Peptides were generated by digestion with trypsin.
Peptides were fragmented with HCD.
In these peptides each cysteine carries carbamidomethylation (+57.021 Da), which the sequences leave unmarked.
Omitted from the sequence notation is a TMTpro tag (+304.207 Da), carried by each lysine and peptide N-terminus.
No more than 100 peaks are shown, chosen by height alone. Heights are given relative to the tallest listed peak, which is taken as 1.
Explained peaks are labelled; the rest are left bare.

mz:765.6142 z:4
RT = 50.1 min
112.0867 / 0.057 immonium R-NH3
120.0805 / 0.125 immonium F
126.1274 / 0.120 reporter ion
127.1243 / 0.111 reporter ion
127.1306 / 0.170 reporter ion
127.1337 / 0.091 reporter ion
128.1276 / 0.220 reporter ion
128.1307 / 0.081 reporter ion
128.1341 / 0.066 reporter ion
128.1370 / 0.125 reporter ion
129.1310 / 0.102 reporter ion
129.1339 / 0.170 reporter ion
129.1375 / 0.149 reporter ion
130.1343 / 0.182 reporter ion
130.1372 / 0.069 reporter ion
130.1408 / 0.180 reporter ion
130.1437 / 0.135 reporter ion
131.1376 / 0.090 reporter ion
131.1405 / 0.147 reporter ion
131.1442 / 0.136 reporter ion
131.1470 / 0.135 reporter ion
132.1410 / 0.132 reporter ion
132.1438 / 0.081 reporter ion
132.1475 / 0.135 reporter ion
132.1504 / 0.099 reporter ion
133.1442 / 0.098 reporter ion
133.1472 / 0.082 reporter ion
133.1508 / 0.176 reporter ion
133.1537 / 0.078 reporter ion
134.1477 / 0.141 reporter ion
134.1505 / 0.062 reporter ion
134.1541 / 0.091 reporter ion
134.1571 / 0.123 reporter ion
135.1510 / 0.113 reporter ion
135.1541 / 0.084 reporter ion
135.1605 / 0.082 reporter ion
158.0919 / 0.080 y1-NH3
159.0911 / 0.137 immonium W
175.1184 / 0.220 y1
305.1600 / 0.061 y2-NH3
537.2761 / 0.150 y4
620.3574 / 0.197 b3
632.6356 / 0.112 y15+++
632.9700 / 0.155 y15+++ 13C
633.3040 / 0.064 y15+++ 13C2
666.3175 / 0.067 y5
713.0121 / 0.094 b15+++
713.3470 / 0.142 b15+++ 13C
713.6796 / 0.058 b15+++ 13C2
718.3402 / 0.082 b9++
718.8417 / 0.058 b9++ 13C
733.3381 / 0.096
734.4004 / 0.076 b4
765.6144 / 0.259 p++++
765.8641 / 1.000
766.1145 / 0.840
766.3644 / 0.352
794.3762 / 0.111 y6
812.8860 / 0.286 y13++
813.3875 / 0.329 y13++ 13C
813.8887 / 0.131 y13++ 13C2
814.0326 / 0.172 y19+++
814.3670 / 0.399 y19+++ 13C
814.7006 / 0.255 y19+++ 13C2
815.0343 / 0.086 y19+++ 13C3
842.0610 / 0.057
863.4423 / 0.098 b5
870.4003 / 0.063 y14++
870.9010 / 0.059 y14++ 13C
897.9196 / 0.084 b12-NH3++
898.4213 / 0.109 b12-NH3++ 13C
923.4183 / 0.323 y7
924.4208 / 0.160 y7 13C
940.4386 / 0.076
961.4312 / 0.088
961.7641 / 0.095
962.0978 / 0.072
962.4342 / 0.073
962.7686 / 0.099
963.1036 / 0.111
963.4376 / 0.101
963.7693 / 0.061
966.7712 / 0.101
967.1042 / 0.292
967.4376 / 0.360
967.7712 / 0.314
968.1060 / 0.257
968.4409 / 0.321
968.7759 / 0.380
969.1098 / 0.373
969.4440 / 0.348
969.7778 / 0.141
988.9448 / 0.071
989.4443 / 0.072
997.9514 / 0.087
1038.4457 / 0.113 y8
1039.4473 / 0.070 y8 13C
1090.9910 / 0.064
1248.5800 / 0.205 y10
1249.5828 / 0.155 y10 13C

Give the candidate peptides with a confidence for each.
SLDNEWDRDYGRPLDEQESQFR [99%]

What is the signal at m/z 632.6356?
The signal at m/z 632.6356 corresponds to y15+++, namely the last 15 residues (RDYGRPLDEQESQFR), charge 3+.